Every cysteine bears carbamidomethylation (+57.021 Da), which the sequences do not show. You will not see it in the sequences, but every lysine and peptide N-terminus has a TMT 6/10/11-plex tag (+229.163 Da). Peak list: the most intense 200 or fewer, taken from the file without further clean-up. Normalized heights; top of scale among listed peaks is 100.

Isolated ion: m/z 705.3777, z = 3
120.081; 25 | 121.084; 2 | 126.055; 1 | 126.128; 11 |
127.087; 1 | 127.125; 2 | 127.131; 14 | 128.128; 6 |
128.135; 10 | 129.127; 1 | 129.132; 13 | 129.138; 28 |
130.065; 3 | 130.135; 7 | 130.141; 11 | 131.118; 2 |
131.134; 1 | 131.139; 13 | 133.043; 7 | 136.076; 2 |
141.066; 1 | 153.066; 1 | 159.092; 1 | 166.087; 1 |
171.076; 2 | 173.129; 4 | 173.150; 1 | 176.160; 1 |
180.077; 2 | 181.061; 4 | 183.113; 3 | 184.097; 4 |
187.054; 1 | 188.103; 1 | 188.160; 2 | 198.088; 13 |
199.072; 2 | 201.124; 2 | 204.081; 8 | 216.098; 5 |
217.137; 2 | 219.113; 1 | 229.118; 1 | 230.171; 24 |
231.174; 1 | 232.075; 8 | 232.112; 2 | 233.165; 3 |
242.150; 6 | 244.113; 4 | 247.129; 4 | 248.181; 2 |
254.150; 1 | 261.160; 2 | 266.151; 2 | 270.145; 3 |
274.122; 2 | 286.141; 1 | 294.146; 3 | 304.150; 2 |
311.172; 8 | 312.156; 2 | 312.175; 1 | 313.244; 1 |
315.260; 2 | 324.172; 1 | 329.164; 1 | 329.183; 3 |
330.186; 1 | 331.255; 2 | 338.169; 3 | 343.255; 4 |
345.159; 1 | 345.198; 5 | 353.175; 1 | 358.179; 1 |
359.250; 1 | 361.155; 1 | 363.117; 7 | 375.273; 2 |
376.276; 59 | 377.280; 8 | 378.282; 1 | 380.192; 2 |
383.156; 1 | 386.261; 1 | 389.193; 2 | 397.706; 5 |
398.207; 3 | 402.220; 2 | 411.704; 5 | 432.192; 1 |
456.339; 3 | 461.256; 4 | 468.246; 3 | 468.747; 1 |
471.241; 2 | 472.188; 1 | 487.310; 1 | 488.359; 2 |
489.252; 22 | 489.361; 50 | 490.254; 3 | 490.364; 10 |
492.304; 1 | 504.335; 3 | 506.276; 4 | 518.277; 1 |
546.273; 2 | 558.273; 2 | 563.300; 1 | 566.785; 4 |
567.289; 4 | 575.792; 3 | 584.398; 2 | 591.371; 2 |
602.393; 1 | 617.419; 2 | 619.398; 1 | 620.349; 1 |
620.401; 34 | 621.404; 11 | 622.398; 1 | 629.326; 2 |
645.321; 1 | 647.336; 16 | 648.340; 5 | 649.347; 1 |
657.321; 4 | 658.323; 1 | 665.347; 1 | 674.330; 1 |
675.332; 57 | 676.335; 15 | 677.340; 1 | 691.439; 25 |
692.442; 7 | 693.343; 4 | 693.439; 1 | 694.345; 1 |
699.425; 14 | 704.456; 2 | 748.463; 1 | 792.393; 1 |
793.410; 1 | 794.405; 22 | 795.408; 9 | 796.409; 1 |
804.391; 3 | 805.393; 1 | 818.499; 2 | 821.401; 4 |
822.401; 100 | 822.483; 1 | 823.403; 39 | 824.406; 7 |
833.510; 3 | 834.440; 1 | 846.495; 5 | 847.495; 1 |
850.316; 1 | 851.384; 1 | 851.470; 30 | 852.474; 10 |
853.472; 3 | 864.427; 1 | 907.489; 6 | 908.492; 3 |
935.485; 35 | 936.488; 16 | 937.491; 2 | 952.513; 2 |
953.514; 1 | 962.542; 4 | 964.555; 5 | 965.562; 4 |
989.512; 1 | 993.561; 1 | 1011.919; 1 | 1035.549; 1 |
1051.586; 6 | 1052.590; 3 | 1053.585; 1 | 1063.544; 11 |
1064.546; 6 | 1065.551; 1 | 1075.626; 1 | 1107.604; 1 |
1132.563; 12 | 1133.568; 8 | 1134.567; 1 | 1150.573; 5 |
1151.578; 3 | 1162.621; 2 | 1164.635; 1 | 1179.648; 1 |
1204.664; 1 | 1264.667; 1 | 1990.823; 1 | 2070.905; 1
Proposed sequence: DGSWFIQSLCAMLK
Reliability: firm, 99%
Chemical formula: C90[13C]8H154N20[15N]2O25S2
Calculated monoisotopic mass: 2113.1106 Da
Matched intensity: 83%
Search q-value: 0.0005
Protein's organism: Homo sapiens
Peak assignments:
mz,ion
376.276,y1
489.361,y2
620.401,y3
691.439,y4
851.470,y5
964.555,y6
1051.586,y7
1179.648,y8
345.198,b1
402.220,b2
489.252,b3
675.332,b4
822.401,b5
935.485,b6
1063.544,b7
1150.573,b8
359.250,y1-NH3
602.393,y3-H2O
834.440,y5-NH3
1162.621,y8-NH3
471.241,b3-H2O
657.321,b4-H2O
804.391,b5-H2O
1132.563,b8-H2O
461.256,a3
647.336,a4
794.405,a5
907.489,a6
1035.549,a7
173.129,internal-SL-CO
183.113,internal-SL-H2O
188.103,internal-QS-CO
198.088,internal-QS-H2O
201.124,internal-SL
204.081,internal-CA-CO
216.098,internal-QS
232.075,internal-CA
233.165,internal-FI-CO
242.150,internal-IQ
261.160,internal-FI
274.122,internal-SW
311.172,internal-IQS-H2O
329.183,internal-IQS
345.159,internal-LCA
361.155,internal-SLC
363.117,internal-CAM
432.192,internal-SLCA
120.081,immonium F
133.043,immonium C(cam)
159.092,immonium W
230.171,cleaved tag
126.128,reporter ion
127.125,reporter ion
127.131,reporter ion
128.128,reporter ion
128.135,reporter ion
129.127,reporter ion
129.132,reporter ion
129.138,reporter ion
130.135,reporter ion
130.141,reporter ion
131.134,reporter ion
131.139,reporter ion
121.084,immonium F 13C
231.174,cleaved tag 13C
312.175,internal-IQS-H2O 13C
330.186,internal-IQS 13C
377.280,y1 13C
378.282,y1 13C2
490.254,b3 13C
490.364,y2 13C
621.404,y3 13C
648.340,a4 13C
649.347,a4 13C2
658.323,b4-H2O 13C
676.335,b4 13C
677.340,b4 13C2
692.442,y4 13C
795.408,a5 13C
796.409,a5 13C2
805.393,b5-H2O 13C
823.403,b5 13C
824.406,b5 13C2
852.474,y5 13C
853.472,y5 13C2
908.492,a6 13C
936.488,b6 13C
937.491,b6 13C2
965.562,y6 13C
1052.590,y7 13C
1053.585,y7 13C2
1064.546,b7 13C
1065.551,b7 13C2
1133.568,b8-H2O 13C
1134.567,b8-H2O 13C2
1151.578,b8 13C

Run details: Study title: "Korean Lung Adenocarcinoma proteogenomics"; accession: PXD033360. Sample origin: Homo sapiens. The sample: material: lung tissue; clinical group: never-smoker lung adenocarcinoma without EGFR or ALK alteration; extract: tryptic peptides, high-pH reversed-phase fraction, global proteome; fraction: 7. Cleavage enzyme: trypsin. Mass spectrometer Q Exactive, fragmentation HCD.